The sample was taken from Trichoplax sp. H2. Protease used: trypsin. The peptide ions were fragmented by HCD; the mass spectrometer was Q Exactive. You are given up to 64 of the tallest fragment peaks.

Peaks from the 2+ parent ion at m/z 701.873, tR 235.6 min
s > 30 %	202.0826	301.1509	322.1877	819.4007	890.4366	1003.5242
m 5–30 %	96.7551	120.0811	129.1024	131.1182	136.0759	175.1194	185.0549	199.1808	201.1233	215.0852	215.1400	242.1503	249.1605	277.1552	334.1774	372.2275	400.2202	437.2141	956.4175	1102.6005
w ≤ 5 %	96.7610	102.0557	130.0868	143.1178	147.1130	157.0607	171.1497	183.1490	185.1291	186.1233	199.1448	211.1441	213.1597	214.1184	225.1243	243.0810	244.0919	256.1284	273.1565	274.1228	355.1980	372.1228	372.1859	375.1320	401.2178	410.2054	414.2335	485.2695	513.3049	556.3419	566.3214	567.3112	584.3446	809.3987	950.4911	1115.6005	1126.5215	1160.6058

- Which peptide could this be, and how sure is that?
  SNVVLAPLGDDFR
Assignment confidence: high, 99%

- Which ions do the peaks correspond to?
  y1+	175.1194
y2+	322.1877
y3+	437.2141
y7+	819.4007
y7++	410.2054
y8+	890.4366
y9+	1003.5242
y10+	1102.6005
b2+	202.0826
b3+	301.1509
b4+	400.2202
b5+	513.3049
b6+	584.3446
b2-NH3+	185.0549
b6-NH3+	567.3112
a3+	273.1565
a4+	372.2275
VV-CO internal	171.1497
PL-CO internal	183.1490
LA internal	185.1291
NV-CO internal	186.1233
VV internal	199.1448
PL internal	211.1441
VL internal	213.1597
NV internal	214.1184
immonium F	120.0811

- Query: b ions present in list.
  b2, b3, b4, b5 and b6.

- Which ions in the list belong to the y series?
  y1, y2, y3, y7, y8, y9 and y10.